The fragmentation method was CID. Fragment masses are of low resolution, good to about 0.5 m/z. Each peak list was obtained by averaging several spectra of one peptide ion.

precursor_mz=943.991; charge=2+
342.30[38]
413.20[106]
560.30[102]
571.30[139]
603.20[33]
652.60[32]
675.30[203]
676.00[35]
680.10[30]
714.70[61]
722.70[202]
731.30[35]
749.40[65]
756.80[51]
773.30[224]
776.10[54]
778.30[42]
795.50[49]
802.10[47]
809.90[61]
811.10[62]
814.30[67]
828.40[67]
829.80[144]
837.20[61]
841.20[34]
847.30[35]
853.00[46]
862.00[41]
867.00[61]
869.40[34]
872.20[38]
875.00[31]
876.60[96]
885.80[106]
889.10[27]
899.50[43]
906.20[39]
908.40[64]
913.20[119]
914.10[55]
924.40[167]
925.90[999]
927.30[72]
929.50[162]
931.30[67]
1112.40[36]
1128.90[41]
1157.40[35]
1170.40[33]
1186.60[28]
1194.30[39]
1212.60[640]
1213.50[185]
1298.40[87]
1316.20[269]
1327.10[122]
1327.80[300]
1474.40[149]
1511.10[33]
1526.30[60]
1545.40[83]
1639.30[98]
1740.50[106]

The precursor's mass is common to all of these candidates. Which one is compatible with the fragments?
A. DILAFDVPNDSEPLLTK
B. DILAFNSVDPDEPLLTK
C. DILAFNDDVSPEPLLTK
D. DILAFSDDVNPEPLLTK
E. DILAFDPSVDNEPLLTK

Best fit: E

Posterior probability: 0.99
Identified fragments: y11 at 1212.60; y12 at 1327.80; y14++ at 773.30; b6 at 675.30; y11 13C at 1213.50; y8 at 929.50; y15++ at 829.80; y5 at 571.30; b4 at 413.20; b5 at 560.30; b12-H2O at 1298.40; y7 at 814.30; b3 at 342.30; b11-NH3 at 1170.40